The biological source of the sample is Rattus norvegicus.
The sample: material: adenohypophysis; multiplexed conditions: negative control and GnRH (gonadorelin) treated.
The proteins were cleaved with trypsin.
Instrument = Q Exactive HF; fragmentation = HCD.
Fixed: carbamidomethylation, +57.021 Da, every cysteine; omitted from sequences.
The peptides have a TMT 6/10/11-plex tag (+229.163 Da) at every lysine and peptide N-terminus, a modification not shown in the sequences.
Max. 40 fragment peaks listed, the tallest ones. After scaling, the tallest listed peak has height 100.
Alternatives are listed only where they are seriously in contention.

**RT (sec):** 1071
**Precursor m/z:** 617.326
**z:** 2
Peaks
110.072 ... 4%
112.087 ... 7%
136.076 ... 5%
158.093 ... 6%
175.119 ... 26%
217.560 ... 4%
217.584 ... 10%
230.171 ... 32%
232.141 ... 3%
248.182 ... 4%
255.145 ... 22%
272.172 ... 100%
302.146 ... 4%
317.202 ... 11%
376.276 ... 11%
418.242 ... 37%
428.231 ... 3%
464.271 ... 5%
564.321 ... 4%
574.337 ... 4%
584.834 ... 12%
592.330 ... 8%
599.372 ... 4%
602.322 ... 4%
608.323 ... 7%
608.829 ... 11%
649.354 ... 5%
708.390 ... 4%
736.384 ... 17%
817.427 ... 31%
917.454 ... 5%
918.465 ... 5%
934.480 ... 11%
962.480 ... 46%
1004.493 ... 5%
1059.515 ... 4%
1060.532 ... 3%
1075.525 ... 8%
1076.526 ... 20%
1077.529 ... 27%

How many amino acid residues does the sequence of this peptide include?
Length: 9 residues.

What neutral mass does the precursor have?
It is 1232.637 Da, since (m/z − 1.00728) × 2 gives that value.

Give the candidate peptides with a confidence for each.
SFQGSPEPR [99%]

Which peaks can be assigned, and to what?
y1+ +R at 175.119, y2+ +P at 272.172, y8+ at 917.454, b1+ +S at 317.202, b2+ +F at 464.271, b3+ +Q at 592.330, b4+ +G at 649.354, b5+ +S at 736.384, b7+ +PE at 962.480, y1-NH3+ at 158.093, y2-NH3+ at 255.145, a5+ at 708.390, a7+ at 934.480, p-H2O++ at 608.323, Imm-R-NH3 at 112.087, tag ion at 230.171, y8+ iso1 at 918.465